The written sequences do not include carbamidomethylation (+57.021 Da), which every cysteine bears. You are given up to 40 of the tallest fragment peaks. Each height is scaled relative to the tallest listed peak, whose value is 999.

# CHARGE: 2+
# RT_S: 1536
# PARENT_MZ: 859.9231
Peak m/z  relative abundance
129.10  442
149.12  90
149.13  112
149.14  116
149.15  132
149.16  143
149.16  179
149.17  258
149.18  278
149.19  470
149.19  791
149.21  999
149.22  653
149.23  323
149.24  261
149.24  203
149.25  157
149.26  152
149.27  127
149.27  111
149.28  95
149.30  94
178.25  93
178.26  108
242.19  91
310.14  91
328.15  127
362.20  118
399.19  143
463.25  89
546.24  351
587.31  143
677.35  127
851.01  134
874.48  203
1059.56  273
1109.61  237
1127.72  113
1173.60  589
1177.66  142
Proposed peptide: LGTVM(+15.99)RSLGQNPTEAE, low
Observed mass: 1717.832 Da
Fragment ions:
ion	m/z
y5+	546.24
b11++	587.31
b13-H2O++	677.35
b8+	874.48
b10+	1059.56
b11-CH4SO+	1109.61
b11+	1173.60

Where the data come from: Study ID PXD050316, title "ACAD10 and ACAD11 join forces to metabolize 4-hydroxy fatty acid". The sample analysed here came from Homo sapiens. Recorded for this sample: material: cell lysate affinity pull-down; extract: anti-HA pull-down. Proteolysis was carried out with Glu-C. The mass spectrometer used was Orbitrap Fusion Lumos, with HCD as the fragmentation method.